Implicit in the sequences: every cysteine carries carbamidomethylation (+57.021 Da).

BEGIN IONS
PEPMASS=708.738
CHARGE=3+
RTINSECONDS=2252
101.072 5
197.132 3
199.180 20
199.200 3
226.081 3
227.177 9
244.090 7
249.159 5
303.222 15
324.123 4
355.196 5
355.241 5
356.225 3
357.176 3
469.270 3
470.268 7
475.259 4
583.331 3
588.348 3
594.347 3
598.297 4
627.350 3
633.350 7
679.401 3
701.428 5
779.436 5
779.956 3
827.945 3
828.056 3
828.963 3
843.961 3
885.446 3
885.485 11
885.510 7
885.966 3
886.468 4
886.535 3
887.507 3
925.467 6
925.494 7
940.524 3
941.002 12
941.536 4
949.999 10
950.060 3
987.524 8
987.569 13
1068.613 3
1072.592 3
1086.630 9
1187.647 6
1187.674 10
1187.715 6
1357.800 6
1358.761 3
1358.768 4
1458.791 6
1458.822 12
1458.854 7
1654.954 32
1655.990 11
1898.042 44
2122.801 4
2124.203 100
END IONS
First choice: LIQDPVTGITVTGQIIGDKR
Conf.: near certain
Alternatives: none
Chemical formula: C93H162N26O30; Monoisotopic mass: 2123.1950 Da; Explained intensity: 65%; Bond coverage: 11 of 19; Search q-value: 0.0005; Source protein: Inter-alpha-trypsin inhibitor heavy chain H3 (Itih3, Q61704); Protein's organism: Mus musculus
Labelled peaks:
* 2124.203 = p
* 1898.042 = y18
* 1654.954 = y16
* 199.180 = a2
* 987.569 = y9
* 941.002 = y18-NH3 2+
* 1458.822 = y14
* 885.485 = y17 2+
* 1187.674 = y11
* 227.177 = b2
* 1086.630 = y10
* 470.268 = b4
* 633.350 = y18 3+
* 1357.800 = y13
* 701.428 = y6
* 355.241 = b3
* 355.196 = int PVTG
* 101.072 = immonium Q
* 475.259 = y4
* 588.348 = y5
* 940.524 = y18-H2O 2+
* 357.176 = int IQD
* 594.347 = y11 2+
* 679.401 = y13 2+
* 1068.613 = y10-H2O

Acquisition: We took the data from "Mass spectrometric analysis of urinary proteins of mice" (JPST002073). The specimen is from Mus musculus. The study identifies urinary proteins that rise when proximal tubular endocytic uptake via megalin is lost. Urine from conditional megalin knockout mice was compared with control mice, and urine from cilastatin-treated C57BL/6J mice with vehicle-treated mice, with four mice per group and two injections per sample. The sample: material: urine. Peptides were generated by digestion with trypsin. The instrument in this experiment was TripleTOF 5600.